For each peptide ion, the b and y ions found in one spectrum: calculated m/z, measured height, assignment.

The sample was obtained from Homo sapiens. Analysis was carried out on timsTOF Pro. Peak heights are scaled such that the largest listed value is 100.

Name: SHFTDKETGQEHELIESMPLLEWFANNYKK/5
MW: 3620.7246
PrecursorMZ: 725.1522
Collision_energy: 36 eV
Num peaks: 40
225.098 53 b2
275.208 39 y2
372.167 54 b3
423.193 68 b7++
438.271 45 y3
442.735 34 y7++
473.214 31 b4
502.228 70 b9++
535.775 50 y8++
552.314 70 y4
566.257 23 b10++
588.241 87 b5
600.296 20 y9++
630.778 53 b11++
656.838 47 y10++
666.357 47 y5
699.308 23 b12++
713.380 48 y11++
716.336 19 b6
737.394 95 y6
761.906 65 y12++
763.829 74 b13++
820.371 35 b14++
827.427 17 y13++
845.379 36 b7
876.913 28 b15++
884.462 49 y7
935.464 23 y15++
941.434 43 b16++
984.950 72 b17++
992.006 100 y16++
1048.548 34 y17++
1050.471 21 b18++
1070.542 72 y8
1098.997 8 b19++
1131.506 16 b10
1155.539 46 b20++
1181.599 35 y19++
1199.584 16 y9
1425.753 17 y11

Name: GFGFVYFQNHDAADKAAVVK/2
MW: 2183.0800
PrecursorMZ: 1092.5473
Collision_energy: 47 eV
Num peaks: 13
246.181 29 y2
262.119 46 b3
345.250 100 y3
416.287 86 y4
487.324 14 y5
615.419 81 y6
818.387 60 b7
872.520 15 y9
987.547 36 y10
1238.649 73 y12
1312.575 43 b11
1366.707 30 y13
1513.776 13 y14

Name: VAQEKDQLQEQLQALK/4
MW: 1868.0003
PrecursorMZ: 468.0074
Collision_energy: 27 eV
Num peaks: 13
331.234 24 y3
336.172 89 b6++
415.243 91 y7++
428.214 12 b4
456.743 93 b8++
479.272 55 y8++
599.843 64 y10++
649.323 40 b11++
657.357 55 y11++
671.336 100 b6
829.478 61 y7
912.479 53 b8
1040.537 61 b9

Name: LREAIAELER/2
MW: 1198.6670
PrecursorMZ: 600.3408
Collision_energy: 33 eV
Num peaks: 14
270.192 26 b2
399.235 93 b3
417.246 74 y3
470.272 52 b4
546.288 17 y4
583.356 24 b5
617.325 23 y5
654.393 43 b6
730.409 43 y6
783.436 24 b7
801.446 100 y7
896.520 48 b8
930.489 38 y8
1025.563 12 b9

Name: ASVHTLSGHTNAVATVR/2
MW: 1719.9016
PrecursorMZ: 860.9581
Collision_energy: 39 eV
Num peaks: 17
375.235 33 y3
395.204 65 b4
446.272 49 y4
496.251 100 b5
545.341 12 y5
609.336 46 b6
616.378 41 y6
696.367 34 b7
730.421 46 y7
753.389 21 b8
831.468 34 y8
890.448 28 b9
968.527 47 y9
1025.549 25 y10
1112.581 37 y11
1225.665 11 y12
1326.712 12 y13

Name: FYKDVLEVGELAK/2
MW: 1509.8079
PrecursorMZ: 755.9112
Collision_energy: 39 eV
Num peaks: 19
218.150 78 y2
311.139 47 b2
331.234 78 y3
439.234 31 b3
460.277 10 y4
517.298 70 y5
554.261 66 b4
616.366 10 y6
653.329 100 b5
745.409 64 y7
766.413 38 b6
858.493 40 y8
895.456 54 b7
957.562 48 y9
1051.546 24 b9
1072.589 55 y10
1180.589 9 b10
1200.683 20 y11
1293.672 49 b11

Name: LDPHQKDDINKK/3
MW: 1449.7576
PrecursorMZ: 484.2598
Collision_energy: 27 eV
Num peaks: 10
275.208 16 y2
494.775 36 y8++
502.335 19 y4
563.304 100 y9++
611.831 69 y10++
617.362 47 y5
669.344 59 y11++
732.389 18 y6
860.484 26 y7
988.542 30 y8